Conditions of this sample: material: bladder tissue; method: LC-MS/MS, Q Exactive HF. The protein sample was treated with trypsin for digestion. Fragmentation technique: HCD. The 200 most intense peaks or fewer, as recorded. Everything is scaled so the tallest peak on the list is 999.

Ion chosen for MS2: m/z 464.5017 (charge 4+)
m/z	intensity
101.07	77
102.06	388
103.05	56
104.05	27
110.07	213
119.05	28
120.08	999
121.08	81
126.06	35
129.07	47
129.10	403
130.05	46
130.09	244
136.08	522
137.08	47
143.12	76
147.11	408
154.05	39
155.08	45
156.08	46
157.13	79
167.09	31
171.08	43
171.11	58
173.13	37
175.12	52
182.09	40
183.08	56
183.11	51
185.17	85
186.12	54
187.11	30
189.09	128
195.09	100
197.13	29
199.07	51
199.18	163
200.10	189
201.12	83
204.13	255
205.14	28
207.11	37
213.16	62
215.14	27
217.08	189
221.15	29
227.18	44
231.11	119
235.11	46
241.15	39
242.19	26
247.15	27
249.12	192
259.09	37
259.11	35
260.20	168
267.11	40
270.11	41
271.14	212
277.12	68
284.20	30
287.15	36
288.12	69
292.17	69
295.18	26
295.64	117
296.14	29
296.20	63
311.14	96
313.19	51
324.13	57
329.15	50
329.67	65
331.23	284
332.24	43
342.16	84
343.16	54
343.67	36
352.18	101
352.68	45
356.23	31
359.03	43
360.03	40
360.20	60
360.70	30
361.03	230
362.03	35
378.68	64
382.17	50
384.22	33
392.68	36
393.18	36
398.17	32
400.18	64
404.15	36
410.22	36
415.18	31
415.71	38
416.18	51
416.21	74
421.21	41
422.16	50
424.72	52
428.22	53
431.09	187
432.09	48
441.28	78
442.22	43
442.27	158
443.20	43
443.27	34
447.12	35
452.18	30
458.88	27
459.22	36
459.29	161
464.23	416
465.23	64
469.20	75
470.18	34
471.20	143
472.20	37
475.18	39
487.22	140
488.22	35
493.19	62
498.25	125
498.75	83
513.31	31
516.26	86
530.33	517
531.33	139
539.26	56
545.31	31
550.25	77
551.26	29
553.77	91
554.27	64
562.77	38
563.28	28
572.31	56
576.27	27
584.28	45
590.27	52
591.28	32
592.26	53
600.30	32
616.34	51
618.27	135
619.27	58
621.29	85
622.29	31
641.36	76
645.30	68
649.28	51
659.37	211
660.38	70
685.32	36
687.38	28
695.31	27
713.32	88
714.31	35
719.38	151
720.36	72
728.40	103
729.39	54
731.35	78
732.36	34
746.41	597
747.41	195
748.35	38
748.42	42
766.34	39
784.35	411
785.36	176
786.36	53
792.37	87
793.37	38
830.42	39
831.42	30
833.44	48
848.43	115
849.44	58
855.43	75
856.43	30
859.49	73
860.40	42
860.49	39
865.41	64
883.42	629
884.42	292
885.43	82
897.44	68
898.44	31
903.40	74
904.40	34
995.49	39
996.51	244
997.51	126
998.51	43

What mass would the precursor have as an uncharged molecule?
M = (m/z − 1.00728) × 4 = 1853.978 Da.

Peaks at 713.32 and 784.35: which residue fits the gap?
Peak-to-peak difference 71.03; matches alanine (A), residue mass 71.04.

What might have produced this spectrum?
1) YKEEYAVLISEAQAIK	0.99

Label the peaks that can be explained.
101.07: immonium Q | 102.06: immonium E | 129.10: y1-18 | 130.09: y1-17 | 136.08: immonium Y | 137.08: immonium Y isotope | 147.11: y1 | 242.19: y2-18 | 260.20: y2 | 270.11: internal SEA-18 | 271.14: internal AQA | 284.20: internal AVL | 288.12: internal SEA | 292.17: b2 | 311.14: internal EAQ-18 | 313.19: internal QAI | 329.15: internal EAQ | 331.23: y3 | 332.24: y3 isotope | 384.22: internal AQAI | 392.68: b6(2+) | 393.18: b6(2+) isotope | 400.18: internal EAQA | 404.15: internal EEY-18 | 416.18: internal SEAQ | 421.21: b3 | 422.16: internal EEY | 441.28: y4-18 | 442.22: b7(2+) | 442.27: y4-17 | 443.27: y4-17 isotope | 459.29: y4 | 493.19: internal EEYA | 513.31: y5-17 | 530.33: y5 | 531.33: y5 isotope | 550.25: b4 | 551.26: b4 isotope | 641.36: y6-18 | 659.37: y6 | 660.38: y6 isotope | 685.32: a5 | 695.31: b5-18 | 713.32: b5 | 714.31: b5 isotope | 728.40: y7-18 | 729.39: y7-18 isotope | 746.41: y7 | 747.41: y7 isotope | 766.34: b6-18 | 784.35: b6 | 785.36: b6 isotope | 786.36: b6 2nd isotope | 855.43: a7 | 856.43: a7 isotope | 859.49: y8 | 860.49: y8 isotope | 865.41: b7-18 | 883.42: b7 | 884.42: b7 isotope | 885.43: b7 2nd isotope | 996.51: b8 | 997.51: b8 isotope | 998.51: b8 2nd isotope

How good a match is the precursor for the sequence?
The calculated m/z is 464.5016, so the error is +0.1 ppm.

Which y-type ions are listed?
y1, y2, y3, y4, y5, y6, y7 and y8.